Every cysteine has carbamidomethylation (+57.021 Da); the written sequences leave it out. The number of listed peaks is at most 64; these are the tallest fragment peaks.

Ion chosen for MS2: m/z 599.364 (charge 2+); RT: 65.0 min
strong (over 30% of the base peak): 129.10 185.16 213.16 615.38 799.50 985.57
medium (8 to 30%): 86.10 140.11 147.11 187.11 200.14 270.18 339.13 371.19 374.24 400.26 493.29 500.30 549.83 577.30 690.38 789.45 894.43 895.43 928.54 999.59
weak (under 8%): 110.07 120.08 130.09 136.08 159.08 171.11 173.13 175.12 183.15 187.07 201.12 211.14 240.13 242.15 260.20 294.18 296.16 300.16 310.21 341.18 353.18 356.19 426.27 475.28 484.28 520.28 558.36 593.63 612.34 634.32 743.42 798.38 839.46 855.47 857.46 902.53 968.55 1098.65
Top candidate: VLGEK(prop)GK(prop)NIK
P(correct): 90%
Alternative assignments: none in contention
Formula: C54H96N14O16
Monoisotopic mass: 1196.7129 Da
Intensity explained: 66%
From protein: Pyruvate kinase PKM (PKM, P14618)
Position in protein: 257-266
Protein's organism: Homo sapiens
Neutral mass: 1196.713 Da
Order not shown by the fragments: none
Ion assignments: immonium L/I at 86.10; y1-H2O at 129.10; y1-NH3 at 130.09; y1 at 147.11; internal-GE-CO at 159.08; internal-LG at 171.11; a2 at 185.16; internal-GE at 187.07; b2 at 213.16; internal-K(prop)G at 242.15; y2 at 260.20; b3 at 270.18; internal-LGE at 300.16; internal-GEK(prop)-H2O at 353.18; internal-GK(prop)N at 356.19; internal-GEK(prop) at 371.19; y3 at 374.24; y6^2+ at 400.26; internal-K(prop)GK(prop) at 426.27; y8-H2O^2+ at 484.28; y8^2+ at 493.29; y9^2+ at 549.83; y4 at 558.36; y5 at 615.38; y6 at 799.50; y7 at 928.54; y8-NH3 at 968.55; y8 at 985.57; y9 at 1098.65

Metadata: The study covers Escherichia coli and Homo sapiens. Sample details: strain: A549; material: cells; treatment: no fixation; dose: 1 mM labeling reagent; time: 30 min labeling; medium: Ham's F-12K with 10% FBS. enzyme=trypsin. Data were collected with HCD fragmentation on Orbitrap Eclipse.